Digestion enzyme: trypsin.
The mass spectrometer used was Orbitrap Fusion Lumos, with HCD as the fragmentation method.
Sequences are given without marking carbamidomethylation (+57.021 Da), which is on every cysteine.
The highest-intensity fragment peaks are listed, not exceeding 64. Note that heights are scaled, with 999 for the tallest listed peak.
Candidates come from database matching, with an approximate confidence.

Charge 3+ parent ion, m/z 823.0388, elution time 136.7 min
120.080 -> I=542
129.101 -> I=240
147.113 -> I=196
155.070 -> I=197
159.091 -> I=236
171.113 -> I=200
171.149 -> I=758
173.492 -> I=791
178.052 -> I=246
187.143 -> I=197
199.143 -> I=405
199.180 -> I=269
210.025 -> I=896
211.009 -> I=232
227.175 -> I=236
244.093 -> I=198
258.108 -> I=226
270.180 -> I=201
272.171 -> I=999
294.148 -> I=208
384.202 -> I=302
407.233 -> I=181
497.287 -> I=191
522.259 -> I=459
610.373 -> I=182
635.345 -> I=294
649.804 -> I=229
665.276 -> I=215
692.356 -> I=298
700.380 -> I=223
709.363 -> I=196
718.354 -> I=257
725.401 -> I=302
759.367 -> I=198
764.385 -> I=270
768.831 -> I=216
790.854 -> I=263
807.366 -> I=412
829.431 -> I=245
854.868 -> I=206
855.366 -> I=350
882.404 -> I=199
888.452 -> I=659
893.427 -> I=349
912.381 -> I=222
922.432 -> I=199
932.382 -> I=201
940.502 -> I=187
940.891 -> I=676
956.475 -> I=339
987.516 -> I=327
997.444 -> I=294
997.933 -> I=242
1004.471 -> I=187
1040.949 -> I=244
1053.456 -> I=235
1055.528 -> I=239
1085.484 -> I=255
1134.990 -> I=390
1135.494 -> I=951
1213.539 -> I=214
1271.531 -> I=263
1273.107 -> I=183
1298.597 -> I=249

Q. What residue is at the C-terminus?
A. R, that is, arginine.

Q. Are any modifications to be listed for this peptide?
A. Yes, modified as follows: deamidation on N8.

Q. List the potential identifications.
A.
- VVSTSLGN[+0.9840]GDWHQYDDIICMR, good

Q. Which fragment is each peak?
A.
ion	m/z
imm(W)	159.091
a2	171.149
b2	199.143
y5	692.356
y13^2	854.868
y13^2 M+1	855.366
y14^2	912.381
y15-17^2	932.382
y15^2	940.891
y16^2	997.444
y17^2	1040.949
y8	1085.484
y19^2	1134.990
y19^2 M+1	1135.494
y9	1213.539

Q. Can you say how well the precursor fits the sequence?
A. Referenced to the computed m/z of 823.0387, the error is +0.1 ppm.